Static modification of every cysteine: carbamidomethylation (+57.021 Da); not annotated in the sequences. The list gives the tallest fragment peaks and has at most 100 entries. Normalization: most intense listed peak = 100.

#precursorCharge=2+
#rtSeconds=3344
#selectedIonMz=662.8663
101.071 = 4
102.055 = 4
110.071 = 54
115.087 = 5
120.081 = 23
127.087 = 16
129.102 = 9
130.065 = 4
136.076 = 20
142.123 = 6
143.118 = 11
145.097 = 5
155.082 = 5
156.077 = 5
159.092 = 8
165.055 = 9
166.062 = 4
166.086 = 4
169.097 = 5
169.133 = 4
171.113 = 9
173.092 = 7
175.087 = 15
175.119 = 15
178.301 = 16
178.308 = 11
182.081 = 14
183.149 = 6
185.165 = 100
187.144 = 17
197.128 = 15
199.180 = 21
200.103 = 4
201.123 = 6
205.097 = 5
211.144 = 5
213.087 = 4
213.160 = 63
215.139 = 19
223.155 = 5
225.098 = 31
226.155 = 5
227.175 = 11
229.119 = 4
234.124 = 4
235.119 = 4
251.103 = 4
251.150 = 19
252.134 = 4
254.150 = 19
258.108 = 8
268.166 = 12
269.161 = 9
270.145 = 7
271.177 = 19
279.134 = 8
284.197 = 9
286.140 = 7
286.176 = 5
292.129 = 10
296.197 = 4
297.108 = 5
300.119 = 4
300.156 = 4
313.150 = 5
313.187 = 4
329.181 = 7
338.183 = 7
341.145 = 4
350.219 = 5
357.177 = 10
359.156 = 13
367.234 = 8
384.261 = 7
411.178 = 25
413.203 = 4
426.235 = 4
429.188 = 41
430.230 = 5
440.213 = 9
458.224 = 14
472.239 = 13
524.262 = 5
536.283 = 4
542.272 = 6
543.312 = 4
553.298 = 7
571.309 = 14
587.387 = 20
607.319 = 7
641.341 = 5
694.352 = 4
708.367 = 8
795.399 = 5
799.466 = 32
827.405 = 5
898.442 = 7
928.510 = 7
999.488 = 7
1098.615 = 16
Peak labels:
110.071: H immonium
159.092: W immonium
185.165: a(2)
205.097: y(1)
213.160: b(2)
258.108: int. AAD
268.166: int. ITA-H2O
286.140: int. ADV
286.176: int. ITA
292.129: y(2)
338.183: int. IHS
350.219: int. VIH
357.177: int. AADV
359.156: int. TAAD
411.178: y(3)-H2O
429.188: y(3)
524.262: y(4)-H2O
542.272: y(4)
641.341: y(5)
827.405: y(7)
898.442: y(8)
999.488: y(9)
Proposed sequence: IVITAADVIHSW
Posterior probability: 0.99
Elemental formula: C62H97N15O17
Monoisotopic mass: 1323.7187 Da
Error: -0.5 ppm
Intensity explained: 36%
Bond coverage: 9 of 11
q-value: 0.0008
Peptide ends: one end was not made by the enzyme
Order taken from the database: I1-V2, A6-D7

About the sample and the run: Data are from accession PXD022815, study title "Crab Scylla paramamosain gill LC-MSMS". The sample derives from Scylla paramamosain. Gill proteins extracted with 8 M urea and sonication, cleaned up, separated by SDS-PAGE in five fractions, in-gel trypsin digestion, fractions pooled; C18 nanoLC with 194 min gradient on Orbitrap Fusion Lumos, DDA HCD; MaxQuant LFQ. Digestion protease: trypsin. Precursors were fragmented using HCD; instrument: Orbitrap Fusion Lumos.